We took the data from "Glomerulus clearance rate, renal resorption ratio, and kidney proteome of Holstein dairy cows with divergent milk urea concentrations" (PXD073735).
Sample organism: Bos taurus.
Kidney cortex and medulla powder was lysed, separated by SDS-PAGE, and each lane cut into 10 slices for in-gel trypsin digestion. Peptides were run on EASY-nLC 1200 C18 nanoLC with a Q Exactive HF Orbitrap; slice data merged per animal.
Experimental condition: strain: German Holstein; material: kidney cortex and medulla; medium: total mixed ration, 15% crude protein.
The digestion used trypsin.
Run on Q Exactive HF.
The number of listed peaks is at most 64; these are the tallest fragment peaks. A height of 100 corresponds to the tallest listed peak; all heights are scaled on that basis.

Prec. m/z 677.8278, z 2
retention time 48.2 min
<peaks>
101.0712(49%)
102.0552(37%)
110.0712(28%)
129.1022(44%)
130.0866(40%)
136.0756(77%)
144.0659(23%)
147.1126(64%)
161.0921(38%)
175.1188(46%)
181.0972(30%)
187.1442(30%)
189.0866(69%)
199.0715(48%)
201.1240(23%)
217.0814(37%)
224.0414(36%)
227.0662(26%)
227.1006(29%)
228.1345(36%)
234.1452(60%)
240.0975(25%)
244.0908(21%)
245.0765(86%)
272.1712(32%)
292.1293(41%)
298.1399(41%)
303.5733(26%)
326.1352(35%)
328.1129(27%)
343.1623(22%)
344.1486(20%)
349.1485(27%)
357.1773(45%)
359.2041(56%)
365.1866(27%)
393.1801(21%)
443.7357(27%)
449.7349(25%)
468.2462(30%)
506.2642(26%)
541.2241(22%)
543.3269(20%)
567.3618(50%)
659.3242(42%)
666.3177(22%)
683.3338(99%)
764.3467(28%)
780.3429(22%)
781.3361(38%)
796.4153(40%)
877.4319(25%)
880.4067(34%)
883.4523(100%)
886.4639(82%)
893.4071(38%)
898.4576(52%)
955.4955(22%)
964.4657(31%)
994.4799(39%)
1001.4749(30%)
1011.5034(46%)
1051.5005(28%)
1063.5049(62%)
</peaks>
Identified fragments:
m/z 147.1126: y1+ +K
m/z 234.1452: y2+ +S
m/z 468.2462: y4+ +SF
m/z 683.3338: y6+ +SQ
m/z 796.4153: y7+ +L
m/z 883.4523: y8+ +S
m/z 1011.5034: y9+ +Q
m/z 506.2642: y9++
m/z 245.0765: b2+ +ED
m/z 344.1486: b3+ +V
m/z 129.1022: y1-H2O+
m/z 130.0866: y1-NH3+
m/z 666.3177: y6-NH3+
m/z 994.4799: y9-NH3+
m/z 227.0662: b2-H2O+
m/z 326.1352: b3-H2O+
m/z 541.2241: b5-H2O+
m/z 102.0552: a1+
m/z 217.0814: a2+
m/z 343.1623: internal DVQ
m/z 101.0712: imm Q
Leading candidate: EDVQSLSQSFSK (0.99)
PTMs: none | Elemental formula: C57H91N15O23 | Calculated monoisotopic mass: 1353.6412 Da | Explained intensity: 38% | Bond coverage: 8 of 11 | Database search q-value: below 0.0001 | Protein's organism: Bos taurus | Measured neutral mass: 1353.641 Da | Order not fixed by the main ion series: E1-D2, S7-Q8, S9-F10